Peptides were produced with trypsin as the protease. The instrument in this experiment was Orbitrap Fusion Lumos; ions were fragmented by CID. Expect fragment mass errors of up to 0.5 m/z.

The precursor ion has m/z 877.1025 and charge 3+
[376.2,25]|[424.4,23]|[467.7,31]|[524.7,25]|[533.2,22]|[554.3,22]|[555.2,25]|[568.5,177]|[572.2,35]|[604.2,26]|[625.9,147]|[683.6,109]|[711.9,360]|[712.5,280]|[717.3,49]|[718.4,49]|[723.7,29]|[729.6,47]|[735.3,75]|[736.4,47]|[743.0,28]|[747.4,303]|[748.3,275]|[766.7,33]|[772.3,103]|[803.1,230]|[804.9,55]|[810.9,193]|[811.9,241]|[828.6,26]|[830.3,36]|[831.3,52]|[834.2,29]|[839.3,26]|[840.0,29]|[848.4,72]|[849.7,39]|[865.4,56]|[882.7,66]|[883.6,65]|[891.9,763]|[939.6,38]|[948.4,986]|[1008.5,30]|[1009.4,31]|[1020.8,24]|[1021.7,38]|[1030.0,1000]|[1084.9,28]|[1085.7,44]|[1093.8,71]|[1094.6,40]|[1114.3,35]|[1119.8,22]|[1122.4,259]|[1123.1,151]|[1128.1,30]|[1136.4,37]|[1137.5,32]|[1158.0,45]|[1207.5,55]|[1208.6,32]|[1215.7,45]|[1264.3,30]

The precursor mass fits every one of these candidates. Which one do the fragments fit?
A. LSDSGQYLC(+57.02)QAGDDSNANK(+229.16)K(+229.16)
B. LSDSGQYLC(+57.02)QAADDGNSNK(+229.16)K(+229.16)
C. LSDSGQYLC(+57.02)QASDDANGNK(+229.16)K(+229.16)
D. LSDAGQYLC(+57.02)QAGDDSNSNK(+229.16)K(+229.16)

D.

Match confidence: 99%
Labelled peaks:
948.4,y13++
891.9,b17++ or y12++
711.9,y9++
747.4,y10++
1122.4,y16++
811.9,y11++
568.5,y6++ or b10++
625.9,y7++
683.6,y8++
772.3,y17+++
735.3,b7+
1207.5,b11+
831.3,b8-NH3+
717.3,b7-H2O+
1136.4,b10+
572.2,b6+
1137.5,b10+ 13C
1208.6,b11+ 13C
1008.5,b9+
376.2,y1+
555.2,b6-NH3+
554.3,b6-H2O+